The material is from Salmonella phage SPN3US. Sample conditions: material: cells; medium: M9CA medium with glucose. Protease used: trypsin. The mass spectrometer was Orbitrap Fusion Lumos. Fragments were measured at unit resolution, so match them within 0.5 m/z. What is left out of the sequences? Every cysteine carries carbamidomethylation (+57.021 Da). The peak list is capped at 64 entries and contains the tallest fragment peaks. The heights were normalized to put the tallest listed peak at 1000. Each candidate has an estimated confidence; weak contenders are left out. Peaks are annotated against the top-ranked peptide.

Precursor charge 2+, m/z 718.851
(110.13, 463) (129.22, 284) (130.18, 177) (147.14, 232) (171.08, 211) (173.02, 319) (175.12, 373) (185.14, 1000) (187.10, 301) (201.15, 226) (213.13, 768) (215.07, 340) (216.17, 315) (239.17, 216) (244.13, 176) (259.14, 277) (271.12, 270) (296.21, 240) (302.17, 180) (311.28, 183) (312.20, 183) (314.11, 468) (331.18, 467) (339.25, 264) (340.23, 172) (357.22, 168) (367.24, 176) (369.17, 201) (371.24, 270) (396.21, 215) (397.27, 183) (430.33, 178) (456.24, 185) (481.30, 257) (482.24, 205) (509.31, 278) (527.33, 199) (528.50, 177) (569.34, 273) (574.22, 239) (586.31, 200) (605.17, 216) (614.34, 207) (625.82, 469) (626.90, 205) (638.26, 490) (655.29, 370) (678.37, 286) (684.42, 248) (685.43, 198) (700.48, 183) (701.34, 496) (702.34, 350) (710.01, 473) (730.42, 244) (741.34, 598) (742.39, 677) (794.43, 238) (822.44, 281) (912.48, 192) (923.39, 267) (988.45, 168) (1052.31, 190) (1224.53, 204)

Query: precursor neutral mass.
The expression (m/z − 1.00728) × 2 evaluates to 1435.687 Da.

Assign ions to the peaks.
147.14 [y1] | 185.14 [a2] | 213.13 [b2] | 296.21 [b3-H2O] | 314.11 [b3] | 357.22 [a4] | 367.24 [b4-H2O] | 369.17 [y6++] | 638.26 [y5] | 700.48 [b7] | 710.01 [precursor-H2O++] | 794.43 [y7] | 923.39 [y8] | 1052.31 [y9] | 1224.53 [y11]

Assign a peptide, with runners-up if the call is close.
VLTAEEGVSM[+15.9949]EQK
Certainty: high, 99%

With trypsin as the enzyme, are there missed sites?
Count: 0.

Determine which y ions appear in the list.
y1, y5, y6, y7, y8, y9 and y11.